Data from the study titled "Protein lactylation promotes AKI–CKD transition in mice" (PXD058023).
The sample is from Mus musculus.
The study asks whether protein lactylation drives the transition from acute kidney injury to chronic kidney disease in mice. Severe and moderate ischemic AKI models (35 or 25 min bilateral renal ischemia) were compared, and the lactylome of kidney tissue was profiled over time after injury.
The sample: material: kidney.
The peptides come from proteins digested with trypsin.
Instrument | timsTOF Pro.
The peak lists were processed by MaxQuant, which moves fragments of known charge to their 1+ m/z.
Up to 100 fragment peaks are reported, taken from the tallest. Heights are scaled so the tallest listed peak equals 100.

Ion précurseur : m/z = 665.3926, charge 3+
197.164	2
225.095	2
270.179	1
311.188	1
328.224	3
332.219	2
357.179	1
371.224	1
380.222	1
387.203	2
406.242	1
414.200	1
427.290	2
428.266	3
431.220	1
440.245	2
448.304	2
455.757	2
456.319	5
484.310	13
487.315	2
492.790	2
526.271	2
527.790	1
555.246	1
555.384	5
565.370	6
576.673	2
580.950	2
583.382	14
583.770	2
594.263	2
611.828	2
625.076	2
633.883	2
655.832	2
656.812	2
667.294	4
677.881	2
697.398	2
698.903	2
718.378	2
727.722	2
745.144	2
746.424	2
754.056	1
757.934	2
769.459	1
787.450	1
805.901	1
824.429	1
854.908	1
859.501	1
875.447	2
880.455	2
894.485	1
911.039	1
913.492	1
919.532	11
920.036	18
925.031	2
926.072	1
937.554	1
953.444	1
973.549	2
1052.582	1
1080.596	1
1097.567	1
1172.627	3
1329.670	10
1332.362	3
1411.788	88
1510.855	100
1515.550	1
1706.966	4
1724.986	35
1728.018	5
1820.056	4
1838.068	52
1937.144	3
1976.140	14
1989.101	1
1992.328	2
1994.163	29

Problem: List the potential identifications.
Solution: GVLK[hydroxyisobutyryl]VGQEIEVRPGIVSK
Conf.: highly likely, 90%

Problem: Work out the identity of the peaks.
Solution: b(3) at 270.179, K[hydroxyisobutyryl]VG internal at 371.224, VLK[hydroxyisobutyryl] internal at 427.290, y(8)(2+) at 428.266, b(8)-H2O(2+) at 440.245, b(4) at 484.310, y(9)(2+) at 492.790, a(5) at 555.384, b(5)-H2O at 565.370, b(5) at 583.382, y(12)(2+) at 677.881, y(13)-H2O(2+) at 697.398, b(13)(2+) at 746.424, b(8)-NH3 at 880.455, y(16)-NH3(2+) at 911.039, y(16)(2+) at 919.532, y(16)(2+) 13C at 920.036, y(13) at 1411.788, y(14) at 1510.855, y(15)-H2O at 1706.966, y(15) at 1724.986, y(16)-H2O at 1820.056, y(16) at 1838.068, y(17) at 1937.144, prec at 1994.163

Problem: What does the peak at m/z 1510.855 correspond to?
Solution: m/z 1510.855 is identified as y(14), representing the last 14 residues (VGQEIEVRPGIVSK), charge 1+.

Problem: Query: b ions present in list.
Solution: b3, b4, b5 and b13.

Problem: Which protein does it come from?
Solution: Eukaryotic translation initiation factor 2 subunit 3, X-linked (Eif2s3x, Q9Z0N1), residues 286 to 303; number of other genes with the same peptide: 1.